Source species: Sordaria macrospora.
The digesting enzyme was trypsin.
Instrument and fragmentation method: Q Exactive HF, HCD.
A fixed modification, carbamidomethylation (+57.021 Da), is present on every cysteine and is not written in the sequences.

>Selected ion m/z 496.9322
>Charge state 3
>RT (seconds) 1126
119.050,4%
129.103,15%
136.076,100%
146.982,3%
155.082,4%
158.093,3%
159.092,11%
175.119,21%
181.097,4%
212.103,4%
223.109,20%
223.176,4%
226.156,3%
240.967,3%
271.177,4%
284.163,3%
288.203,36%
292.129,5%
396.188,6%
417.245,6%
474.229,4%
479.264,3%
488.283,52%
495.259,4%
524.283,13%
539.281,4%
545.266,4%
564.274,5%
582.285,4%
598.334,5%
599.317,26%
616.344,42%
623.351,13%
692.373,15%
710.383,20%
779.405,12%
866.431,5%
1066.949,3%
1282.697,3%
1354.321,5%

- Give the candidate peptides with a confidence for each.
  KPPGGSVSYQAEIR
Match probability: 99%
Close rivals: none close

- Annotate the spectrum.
  immonium Y (136.076); y4 (488.283); y5 (616.344); y2 (288.203); y5-NH3 (599.317); y1 (175.119); b8 (710.383); b8-H2O (692.373); b7 (623.351); b6 (524.283); y6 (779.405); internal-PPGGS (396.188); y3 (417.245); internal-YQ (292.129); y7 (866.431); y5-H2O (598.334); internal-PGG (212.103); internal-PG (155.082); y2-NH3 (271.177); internal-PPGGSV (495.259); b2 (226.156); y1-NH3 (158.093)

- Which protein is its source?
  DNA-directed RNA polymerase subunit beta (SMACR_08679, A0A8S8ZMF5), residues 276 to 289; it is shared, with other genes numbering 1.

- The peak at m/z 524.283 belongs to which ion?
  m/z 524.283, ion b6, the first 6 residues (KPPGGS), charge 1+.